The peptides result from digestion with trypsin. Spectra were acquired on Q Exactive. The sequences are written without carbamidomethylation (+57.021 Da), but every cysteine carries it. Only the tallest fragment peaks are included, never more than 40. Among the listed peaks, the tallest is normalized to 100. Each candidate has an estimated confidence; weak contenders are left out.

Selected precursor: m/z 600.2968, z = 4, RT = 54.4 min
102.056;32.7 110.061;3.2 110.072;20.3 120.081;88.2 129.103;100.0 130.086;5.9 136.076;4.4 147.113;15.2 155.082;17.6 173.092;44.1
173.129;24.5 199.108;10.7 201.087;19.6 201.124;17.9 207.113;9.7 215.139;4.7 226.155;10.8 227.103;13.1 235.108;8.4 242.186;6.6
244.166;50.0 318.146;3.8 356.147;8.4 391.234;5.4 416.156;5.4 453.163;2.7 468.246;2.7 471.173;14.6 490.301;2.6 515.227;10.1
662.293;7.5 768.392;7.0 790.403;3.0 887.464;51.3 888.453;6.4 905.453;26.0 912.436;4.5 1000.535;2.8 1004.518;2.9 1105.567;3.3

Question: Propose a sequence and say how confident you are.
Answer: AELKPEEDFSFTVHYDVFPK
P(correct): 0.99

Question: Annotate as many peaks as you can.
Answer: 147.11 [y1] | 244.17 [y2] | 391.23 [y3] | 490.30 [y4] | 768.39 [y6] | 905.45 [y7] | 1004.52 [y8] | 1105.57 [y9] | 201.09 [b2] | 912.44 [b8] | 129.10 [y1-H2O] | 130.09 [y1-NH3] | 226.16 [y2-H2O] | 173.09 [a2] | 173.13 [int TV-CO] | 199.11 [int PE-CO] | 201.12 [int TV] | 207.11 [int FS-CO] | 227.10 [int PE] | 235.11 [int FS] | 242.19 [int LK] | 356.15 [int PEE] | 416.16 [int HYD] | 471.17 [int PEED] | 515.23 [int VHYD] | 102.06 [Imm-E] | 110.07 [Imm-H] | 120.08 [Imm-F] | 136.08 [Imm-Y]

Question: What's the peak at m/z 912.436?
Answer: mz=912.436; ion=b8; description=the first 8 residues (AELKPEED), charge 1+

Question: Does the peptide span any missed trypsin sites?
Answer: No, none.